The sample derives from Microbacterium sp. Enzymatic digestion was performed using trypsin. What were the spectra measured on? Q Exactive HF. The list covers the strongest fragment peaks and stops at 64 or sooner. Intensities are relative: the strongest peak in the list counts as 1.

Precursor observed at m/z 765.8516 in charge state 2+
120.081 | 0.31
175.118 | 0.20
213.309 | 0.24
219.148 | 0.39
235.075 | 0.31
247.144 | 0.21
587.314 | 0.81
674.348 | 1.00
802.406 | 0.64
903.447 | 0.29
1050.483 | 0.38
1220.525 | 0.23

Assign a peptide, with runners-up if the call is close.
FVSM[Oxidation]M[Oxidation]TQSPESVR
Probability: 99%
Runners-up: -

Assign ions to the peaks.
674.348 [y6]; 587.314 [y5]; 802.406 [y7]; 219.148 [a2]; 1050.483 [y9]; 235.075 [int SM[Oxidation]]; 120.081 [immonium F]; 903.447 [y8]; 247.144 [b2]; 175.118 [y1]

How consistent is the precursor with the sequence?
The error is +2.1 ppm, given a calculated m/z of 765.8500.

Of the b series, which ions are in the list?
b2.

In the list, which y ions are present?
y1, y5, y6, y7, y8 and y9.

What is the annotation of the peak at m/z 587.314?
The peak at m/z 587.314 comes from y5, that is, the last 5 residues (PESVR), charge 1+.